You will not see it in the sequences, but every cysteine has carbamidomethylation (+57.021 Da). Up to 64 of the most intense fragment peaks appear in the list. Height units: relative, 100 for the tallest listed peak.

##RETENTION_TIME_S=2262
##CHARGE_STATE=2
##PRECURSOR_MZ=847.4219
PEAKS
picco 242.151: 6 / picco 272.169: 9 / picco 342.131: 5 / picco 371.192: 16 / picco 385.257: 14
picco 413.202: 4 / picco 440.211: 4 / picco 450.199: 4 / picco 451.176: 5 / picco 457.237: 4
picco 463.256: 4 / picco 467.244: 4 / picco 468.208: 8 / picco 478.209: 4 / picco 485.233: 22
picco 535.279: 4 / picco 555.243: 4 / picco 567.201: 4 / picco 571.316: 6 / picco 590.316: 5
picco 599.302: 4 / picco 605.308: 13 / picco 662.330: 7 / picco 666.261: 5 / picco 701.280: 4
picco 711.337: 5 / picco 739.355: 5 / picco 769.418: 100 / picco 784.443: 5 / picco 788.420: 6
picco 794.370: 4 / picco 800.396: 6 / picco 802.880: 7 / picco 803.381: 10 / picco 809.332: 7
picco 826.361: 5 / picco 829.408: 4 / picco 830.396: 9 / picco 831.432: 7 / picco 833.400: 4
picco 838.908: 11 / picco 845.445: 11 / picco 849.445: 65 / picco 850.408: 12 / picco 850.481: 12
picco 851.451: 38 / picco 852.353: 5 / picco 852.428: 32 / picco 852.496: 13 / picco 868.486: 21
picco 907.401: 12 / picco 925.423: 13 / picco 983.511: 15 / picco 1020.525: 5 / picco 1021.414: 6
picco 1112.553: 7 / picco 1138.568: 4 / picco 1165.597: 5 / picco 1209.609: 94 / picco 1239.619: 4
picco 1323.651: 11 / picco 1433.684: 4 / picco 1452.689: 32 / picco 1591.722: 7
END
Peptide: LQENPEDVPTGELPR, 0.99
Modifications: none | Theoretical neutral mass: 1692.8319 Da | Error: -1.6 ppm | Cleavages seen: 10 of 14 | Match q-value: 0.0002 | Observed mass: 1692.829 Da
Interpreted peaks:
m/z 242.151: b2
m/z 272.169: y2
m/z 342.131: int PED
m/z 371.192: b3
m/z 385.257: y3
m/z 413.202: int DVPT
m/z 457.237: a4
m/z 468.208: b4-17
m/z 485.233: b4
m/z 571.316: y5
m/z 605.308: y11(2+)
m/z 662.330: y12(2+)
m/z 711.337: b6
m/z 769.418: y7
m/z 809.332: b7-17
m/z 826.361: b7
m/z 838.908: prec-17(2+)
m/z 850.481: y8-18
m/z 851.451: y8-17
m/z 868.486: y8
m/z 907.401: b8-18
m/z 925.423: b8
m/z 983.511: y9
m/z 1112.553: y10
m/z 1209.609: y11
m/z 1323.651: y12
m/z 1452.689: y13

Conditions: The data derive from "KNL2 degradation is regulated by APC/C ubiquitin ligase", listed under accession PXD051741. The sample derives from Arabidopsis thaliana. Proteins were proteolysed with trypsin. Spectra from maXis.